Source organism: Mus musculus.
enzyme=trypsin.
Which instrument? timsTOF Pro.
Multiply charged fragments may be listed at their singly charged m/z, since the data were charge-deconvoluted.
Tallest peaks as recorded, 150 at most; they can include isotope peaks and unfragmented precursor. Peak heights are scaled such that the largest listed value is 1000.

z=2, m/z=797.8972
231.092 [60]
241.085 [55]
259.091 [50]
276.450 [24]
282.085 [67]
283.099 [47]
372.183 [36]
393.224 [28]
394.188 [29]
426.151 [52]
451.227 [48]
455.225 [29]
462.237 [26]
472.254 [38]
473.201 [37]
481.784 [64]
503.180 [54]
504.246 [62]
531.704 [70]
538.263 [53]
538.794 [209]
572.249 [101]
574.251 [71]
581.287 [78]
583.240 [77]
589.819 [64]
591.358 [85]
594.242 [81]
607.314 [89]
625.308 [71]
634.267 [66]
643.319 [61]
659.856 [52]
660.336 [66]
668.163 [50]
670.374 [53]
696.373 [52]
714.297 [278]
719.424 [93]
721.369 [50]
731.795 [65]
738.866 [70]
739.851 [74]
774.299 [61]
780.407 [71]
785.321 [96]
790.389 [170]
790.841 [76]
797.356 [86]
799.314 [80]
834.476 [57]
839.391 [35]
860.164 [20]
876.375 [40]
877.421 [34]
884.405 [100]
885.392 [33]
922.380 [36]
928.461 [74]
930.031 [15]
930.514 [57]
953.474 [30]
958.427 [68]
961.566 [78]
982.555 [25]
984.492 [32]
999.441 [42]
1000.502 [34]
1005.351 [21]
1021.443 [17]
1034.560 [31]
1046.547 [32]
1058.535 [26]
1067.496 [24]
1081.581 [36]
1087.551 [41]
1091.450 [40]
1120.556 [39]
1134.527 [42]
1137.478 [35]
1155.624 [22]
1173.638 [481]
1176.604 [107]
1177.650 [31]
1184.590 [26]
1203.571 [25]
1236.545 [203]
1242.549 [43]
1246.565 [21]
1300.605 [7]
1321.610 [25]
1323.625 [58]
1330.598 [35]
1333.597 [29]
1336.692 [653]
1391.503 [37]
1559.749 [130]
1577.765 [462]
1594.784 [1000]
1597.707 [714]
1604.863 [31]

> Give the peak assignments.
y3 393.224 | y5 591.358 | y6 719.424 | y8 961.566 | y9²⁺ 538.794 | y10 1173.638 | y11 1336.692 | b2 259.091 | b7 876.375 | y10-H2O 1155.624 | y11-H2O²⁺ 659.856 | y11-NH3²⁺ 660.336 | b2-H2O 241.085 | p 1594.784 | int(PDKN) 455.225 | int(YPDK) 504.246

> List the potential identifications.
EEYPDKNQVVFAR
ID confidence: 0.99
Alternatives: none

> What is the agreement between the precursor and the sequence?
Theoretical m/z 797.8966; mass error +0.7 ppm.

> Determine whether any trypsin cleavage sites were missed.
The peptide has 1, after K6.

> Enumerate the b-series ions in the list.
b2 and b7.